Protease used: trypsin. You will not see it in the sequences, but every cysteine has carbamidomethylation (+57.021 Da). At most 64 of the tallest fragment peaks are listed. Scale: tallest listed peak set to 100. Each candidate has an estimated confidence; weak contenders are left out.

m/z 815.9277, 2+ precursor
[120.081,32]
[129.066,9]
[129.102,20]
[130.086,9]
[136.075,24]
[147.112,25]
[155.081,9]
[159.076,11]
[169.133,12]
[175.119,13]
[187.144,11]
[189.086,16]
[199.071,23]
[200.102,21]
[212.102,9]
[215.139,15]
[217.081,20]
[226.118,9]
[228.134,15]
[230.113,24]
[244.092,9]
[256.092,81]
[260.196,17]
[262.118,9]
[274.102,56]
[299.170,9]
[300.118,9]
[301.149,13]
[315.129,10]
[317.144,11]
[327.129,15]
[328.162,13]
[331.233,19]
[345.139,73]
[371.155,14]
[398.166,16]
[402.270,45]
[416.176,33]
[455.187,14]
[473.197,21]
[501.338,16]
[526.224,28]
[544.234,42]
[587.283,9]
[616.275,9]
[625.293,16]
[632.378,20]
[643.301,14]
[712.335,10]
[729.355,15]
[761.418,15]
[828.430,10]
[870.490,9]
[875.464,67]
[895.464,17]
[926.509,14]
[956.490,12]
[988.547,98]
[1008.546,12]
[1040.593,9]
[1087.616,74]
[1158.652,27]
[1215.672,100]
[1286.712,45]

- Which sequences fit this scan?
  DTGAAGAVLNEMVAAIK
Posterior probability: 99%
Other contenders: none found

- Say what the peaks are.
  y1+: 147.112
y2+: 260.196
y3+: 331.233
y4+: 402.270
y5+: 501.338
y6+: 632.378
y7+: 761.418
y8+: 875.464
y9+: 988.547
y10+: 1087.616
y11+: 1158.652
y12+: 1215.672
y13+: 1286.712
b2+: 217.081
b3+: 274.102
b4+: 345.139
b5+: 416.176
b6+: 473.197
b7+: 544.234
b8+: 643.301
y1-H2O+: 129.102
y1-NH3+: 130.086
b2-H2O+: 199.071
b3-H2O+: 256.092
b4-H2O+: 327.129
b5-H2O+: 398.166
b6-H2O+: 455.187
b7-H2O+: 526.224
b8-H2O+: 625.293
a2+: 189.086
a4+: 317.144
internal GA: 129.066
internal TG: 159.076
internal GAA: 200.102
internal TGA-H2O: 212.102
internal LN: 228.134
internal TGA: 230.113
internal NE: 244.092
internal AGAV: 299.170
internal TGAA: 301.149

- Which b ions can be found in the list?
  b2, b3, b4, b5, b6, b7 and b8.

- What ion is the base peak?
  Peak m/z 1215.672 -> y12+: the last 12 residues (GAVLNEMVAAIK), charge 1+.

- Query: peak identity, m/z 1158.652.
  The peak at m/z 1158.652 is y11+: the last 11 residues (AVLNEMVAAIK), charge 1+.

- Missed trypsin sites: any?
  No, none.